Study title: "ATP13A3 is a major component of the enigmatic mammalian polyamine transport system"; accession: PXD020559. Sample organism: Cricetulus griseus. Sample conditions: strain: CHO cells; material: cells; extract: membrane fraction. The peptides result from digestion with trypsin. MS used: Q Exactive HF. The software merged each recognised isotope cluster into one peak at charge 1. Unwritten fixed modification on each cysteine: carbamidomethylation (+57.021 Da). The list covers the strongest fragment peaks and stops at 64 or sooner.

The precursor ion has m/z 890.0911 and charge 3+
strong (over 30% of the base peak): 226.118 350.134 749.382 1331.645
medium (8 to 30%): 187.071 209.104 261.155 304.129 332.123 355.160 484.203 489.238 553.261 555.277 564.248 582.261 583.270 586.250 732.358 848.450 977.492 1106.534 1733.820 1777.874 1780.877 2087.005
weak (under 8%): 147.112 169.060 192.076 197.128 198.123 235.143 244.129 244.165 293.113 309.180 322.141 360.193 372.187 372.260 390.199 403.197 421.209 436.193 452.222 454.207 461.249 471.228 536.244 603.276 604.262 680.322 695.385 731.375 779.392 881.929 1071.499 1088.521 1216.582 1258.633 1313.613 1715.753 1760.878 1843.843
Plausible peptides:
1. AHSSAQPPEFDSGVETFSVHADKPK | 0.90
Precursor mass error: -1.9 ppm
Matched intensity: 12%
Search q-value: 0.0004
Marked peaks: {"y1": 147.112, "b2": 209.104, "y4-H2O^2": 235.143, "y2": 244.165, "y3": 372.260, "b5-H2O": 436.193, "b5": 454.207, "b6-H2O": 564.248, "b6": 582.261, "y6": 695.385, "y11": 1258.633, "y19": 2087.005}